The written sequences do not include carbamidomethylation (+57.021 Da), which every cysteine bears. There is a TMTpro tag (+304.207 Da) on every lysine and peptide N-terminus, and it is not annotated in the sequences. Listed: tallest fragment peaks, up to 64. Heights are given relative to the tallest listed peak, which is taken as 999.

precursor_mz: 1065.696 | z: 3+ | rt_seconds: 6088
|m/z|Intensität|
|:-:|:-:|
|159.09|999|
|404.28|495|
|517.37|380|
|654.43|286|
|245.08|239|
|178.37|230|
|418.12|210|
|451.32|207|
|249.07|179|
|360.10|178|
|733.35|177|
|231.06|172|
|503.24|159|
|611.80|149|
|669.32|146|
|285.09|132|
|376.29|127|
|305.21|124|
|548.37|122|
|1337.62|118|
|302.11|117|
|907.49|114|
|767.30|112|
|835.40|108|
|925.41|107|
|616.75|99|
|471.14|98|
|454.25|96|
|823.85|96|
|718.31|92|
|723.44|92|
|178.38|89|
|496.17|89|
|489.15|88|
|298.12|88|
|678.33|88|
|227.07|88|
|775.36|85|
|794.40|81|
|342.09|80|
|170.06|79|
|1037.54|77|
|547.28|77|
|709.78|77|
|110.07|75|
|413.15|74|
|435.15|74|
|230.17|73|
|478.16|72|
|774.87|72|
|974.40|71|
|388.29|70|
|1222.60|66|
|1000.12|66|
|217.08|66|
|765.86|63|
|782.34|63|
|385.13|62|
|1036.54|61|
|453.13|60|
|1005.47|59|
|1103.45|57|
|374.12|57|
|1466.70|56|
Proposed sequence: VIHS(ph)S(ph)DEGEDQT(ph)GEDEEDDEWDD
Reliability: near certain, 99%
Chemical formula: C113[13C]7H175N28[15N]2O66P3 | Intensity explained: 55% | Source protein: Actin nucleation-promoting factor WAS (Was, P70315) | Protein positions: 498-520 | Neutral mass: 3194.066 Da | Stretches of unproven order: S4-D6, G8-E9, Q11-E20
Labelled peaks:
  110.07 imm. H
  159.09 imm. W
  217.08 int DE-CO
  227.07 int DE-H2O
  231.06 y2-H2O+
  245.08 int DE
  249.07 y2+
  302.11 int WD
  305.21 tag ion
  342.09 int EDD-H2O
  360.10 int EDD
  374.12 int EDE
  376.29 a1+
  404.28 b1+
  435.15 y3+
  489.15 int DEED
  503.24 b6-H3PO4++
  517.37 b2+
  616.75 b7++
  654.43 b3+
  709.78 b9++
  718.31 b10-H3PO4++
  723.44 b4-H3PO4+
  767.30 b10++
  782.34 b11-H3PO4++
  1005.47 b6-H3PO4+
  1103.45 b6+

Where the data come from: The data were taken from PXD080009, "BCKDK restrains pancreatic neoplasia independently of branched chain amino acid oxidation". Biological source: Mus musculus. The enzyme used for digestion was trypsin. Measured on Orbitrap Fusion Lumos (HCD).